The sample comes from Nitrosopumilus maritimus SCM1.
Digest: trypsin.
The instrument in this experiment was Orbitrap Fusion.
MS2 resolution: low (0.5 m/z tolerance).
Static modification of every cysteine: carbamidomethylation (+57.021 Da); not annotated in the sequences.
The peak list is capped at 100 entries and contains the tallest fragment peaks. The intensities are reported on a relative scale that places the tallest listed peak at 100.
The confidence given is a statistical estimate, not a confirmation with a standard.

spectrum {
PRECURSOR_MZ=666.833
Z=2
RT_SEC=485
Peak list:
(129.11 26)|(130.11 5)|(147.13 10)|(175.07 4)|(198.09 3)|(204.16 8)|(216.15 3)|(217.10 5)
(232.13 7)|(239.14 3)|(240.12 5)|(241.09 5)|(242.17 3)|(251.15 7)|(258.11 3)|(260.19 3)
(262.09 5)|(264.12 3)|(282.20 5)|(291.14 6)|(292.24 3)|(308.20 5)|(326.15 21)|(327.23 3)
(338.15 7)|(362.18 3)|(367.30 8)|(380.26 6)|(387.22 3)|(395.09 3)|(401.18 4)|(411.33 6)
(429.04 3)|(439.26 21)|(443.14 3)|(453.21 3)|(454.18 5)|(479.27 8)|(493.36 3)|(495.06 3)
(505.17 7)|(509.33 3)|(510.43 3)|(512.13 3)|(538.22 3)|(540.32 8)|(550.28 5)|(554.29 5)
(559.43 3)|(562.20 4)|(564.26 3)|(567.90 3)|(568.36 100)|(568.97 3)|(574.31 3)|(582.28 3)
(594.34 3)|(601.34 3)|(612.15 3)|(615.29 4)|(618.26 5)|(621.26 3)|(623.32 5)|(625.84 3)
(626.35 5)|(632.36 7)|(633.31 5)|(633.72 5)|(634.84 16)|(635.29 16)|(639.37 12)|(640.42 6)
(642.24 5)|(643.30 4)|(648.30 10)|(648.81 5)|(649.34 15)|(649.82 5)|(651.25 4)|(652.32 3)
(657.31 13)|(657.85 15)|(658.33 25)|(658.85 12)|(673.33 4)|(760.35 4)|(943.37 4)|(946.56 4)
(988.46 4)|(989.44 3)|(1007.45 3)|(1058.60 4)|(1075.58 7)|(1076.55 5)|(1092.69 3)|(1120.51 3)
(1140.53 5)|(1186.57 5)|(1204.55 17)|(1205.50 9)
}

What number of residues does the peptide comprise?
11 amino acid residues.

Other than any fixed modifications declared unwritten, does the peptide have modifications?
No, there is none to report.

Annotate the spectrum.
m/z 129.11: y1-H2O
m/z 147.13: y1
m/z 240.12: b2-H2O
m/z 241.09: b2-NH3
m/z 258.11: b2
m/z 260.19: y2
m/z 615.29: y6-NH3
m/z 632.36: y6
m/z 657.85: prec-H2O++
m/z 760.35: y7
m/z 946.56: y8
m/z 1075.58: y9
m/z 1076.55: y9 M+1
m/z 1204.55: y10
m/z 1205.50: y10 M+1

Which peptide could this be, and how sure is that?
KEEWQNNGSLK
Posterior probability: 99%

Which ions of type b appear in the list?
b2.

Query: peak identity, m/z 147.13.
The peak at m/z 147.13 is assigned to y1, which represents the last residue (K), charge 1+.

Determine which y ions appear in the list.
y1, y2, y6, y7, y8, y9 and y10.

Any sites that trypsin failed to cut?
It contains 1, located after K1.